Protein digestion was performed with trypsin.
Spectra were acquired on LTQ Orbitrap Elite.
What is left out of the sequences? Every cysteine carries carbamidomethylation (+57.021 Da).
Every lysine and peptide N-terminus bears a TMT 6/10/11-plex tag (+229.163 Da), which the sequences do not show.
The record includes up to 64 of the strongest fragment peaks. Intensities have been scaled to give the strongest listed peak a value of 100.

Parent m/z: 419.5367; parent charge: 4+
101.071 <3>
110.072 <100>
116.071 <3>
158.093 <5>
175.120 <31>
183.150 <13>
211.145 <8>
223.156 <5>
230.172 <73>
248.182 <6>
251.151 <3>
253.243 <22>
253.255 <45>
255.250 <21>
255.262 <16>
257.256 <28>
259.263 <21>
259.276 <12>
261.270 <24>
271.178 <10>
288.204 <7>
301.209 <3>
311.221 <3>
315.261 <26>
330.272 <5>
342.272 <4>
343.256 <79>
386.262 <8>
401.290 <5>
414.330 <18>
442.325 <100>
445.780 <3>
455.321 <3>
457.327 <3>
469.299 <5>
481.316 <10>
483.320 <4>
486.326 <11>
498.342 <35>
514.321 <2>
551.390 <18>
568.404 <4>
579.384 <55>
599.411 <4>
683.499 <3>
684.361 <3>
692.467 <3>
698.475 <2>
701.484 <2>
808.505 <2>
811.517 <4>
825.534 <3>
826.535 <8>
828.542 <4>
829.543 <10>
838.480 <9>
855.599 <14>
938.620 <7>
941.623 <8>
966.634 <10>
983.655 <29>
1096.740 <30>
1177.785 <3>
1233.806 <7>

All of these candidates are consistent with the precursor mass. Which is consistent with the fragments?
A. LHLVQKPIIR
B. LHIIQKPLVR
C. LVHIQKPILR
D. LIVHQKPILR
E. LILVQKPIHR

It is C, LVHIQKPILR. How many b and y ions does each candidate match? 9 for A, 3 for B, 13 for C, 9 for D and 2 for E.

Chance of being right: 99%
Marked peaks:
101.071 imm(Q)
110.072 imm(H)
158.093 y1-NH3
175.120 y1
183.150 int. PI-CO
211.145 int. PI
223.156 int. HI-CO
230.172 cleaved tag
251.151 int. HI
271.178 y2-NH3
288.204 y2
315.261 a1
343.256 b1
401.290 y3
414.330 a2
442.325 b2
455.321 int. KP
481.316 y4-NH3
486.326 int. QK
498.342 y4
551.390 a3
568.404 int. KPI
579.384 b3
599.411 int. IQK
692.467 b4
855.599 y5
966.634 y6-NH3
983.655 y6
1096.740 y7
1177.785 b6
1233.806 y8